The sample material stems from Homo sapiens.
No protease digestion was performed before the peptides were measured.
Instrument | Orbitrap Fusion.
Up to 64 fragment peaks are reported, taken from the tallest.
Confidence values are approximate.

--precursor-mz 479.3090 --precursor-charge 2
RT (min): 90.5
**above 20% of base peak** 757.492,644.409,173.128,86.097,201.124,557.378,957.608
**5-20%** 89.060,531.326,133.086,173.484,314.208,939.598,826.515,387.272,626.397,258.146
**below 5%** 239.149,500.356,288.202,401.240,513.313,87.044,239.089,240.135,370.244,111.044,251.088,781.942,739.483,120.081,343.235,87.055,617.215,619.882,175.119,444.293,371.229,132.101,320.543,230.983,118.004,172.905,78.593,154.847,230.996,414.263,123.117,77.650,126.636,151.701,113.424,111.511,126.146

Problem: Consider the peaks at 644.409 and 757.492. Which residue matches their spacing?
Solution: Gap: 113.083 | Match: leucine or isoleucine (L/I) | Residue mass: 113.084

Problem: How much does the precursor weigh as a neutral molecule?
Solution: That works out to 956.603 Da: (m/z − 1.00728) × 2.

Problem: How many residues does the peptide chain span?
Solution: Residue count: 9.

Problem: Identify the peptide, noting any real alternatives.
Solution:
1. SLLSGLVRL | 0.99

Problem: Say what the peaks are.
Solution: Imm-L/I = 86.097 | y1+ = 132.101 | a2+ = 173.128 | b2+ = 201.124 | internal-LSG-H2O = 240.135 | internal-LSG = 258.146 | y2+ = 288.202 | b3+ = 314.208 | y3-NH3+ = 370.244 | internal-LLSG = 371.229 | y3+ = 387.272 | b4+ = 401.240 | y4+ = 500.356 | y5+ = 557.378 | y6-H2O+ = 626.397 | y6+ = 644.409 | y7-H2O+ = 739.483 | y7+ = 757.492 | b8+ = 826.515 | p+ = 957.608

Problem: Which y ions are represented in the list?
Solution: y1, y2, y3, y4, y5, y6 and y7.

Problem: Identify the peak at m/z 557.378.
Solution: The peak at m/z 557.378 is the ion y5+, which here means the last 5 residues (GLVRL), charge 1+.

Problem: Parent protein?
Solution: TIR domain-containing adapter molecule 1 (TICAM1, Q8IUC6), residues 505 to 513.

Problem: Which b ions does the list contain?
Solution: b2, b3, b4 and b8.